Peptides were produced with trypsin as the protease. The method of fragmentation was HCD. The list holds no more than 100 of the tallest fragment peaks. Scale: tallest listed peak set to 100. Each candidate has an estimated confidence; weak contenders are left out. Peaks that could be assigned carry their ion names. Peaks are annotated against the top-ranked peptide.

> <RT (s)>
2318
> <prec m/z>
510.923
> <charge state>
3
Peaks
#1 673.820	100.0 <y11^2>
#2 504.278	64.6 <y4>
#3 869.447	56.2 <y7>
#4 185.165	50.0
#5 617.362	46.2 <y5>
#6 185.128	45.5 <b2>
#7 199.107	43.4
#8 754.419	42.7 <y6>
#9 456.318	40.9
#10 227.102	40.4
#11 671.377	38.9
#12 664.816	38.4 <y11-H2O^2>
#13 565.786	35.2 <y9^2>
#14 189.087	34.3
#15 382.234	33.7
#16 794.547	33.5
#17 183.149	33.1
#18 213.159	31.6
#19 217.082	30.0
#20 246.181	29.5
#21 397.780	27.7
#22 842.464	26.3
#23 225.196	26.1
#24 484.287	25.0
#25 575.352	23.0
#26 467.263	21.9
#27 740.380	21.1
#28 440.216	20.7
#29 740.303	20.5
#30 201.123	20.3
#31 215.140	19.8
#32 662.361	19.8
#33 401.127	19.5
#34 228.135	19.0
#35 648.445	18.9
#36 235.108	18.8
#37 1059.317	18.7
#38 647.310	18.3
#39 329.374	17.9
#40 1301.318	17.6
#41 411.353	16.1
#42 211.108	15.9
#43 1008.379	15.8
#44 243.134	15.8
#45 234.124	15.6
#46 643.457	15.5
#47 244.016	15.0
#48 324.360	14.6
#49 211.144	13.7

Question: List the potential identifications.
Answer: ALSENFDHLTLDR [very strong]

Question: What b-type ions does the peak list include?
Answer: b2.

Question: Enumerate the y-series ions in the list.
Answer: y4, y5, y6, y7, y9 and y11.

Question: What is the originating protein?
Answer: Amine oxidase domain-containing protein (CT1357, Q8KCQ6), residues 142 to 154.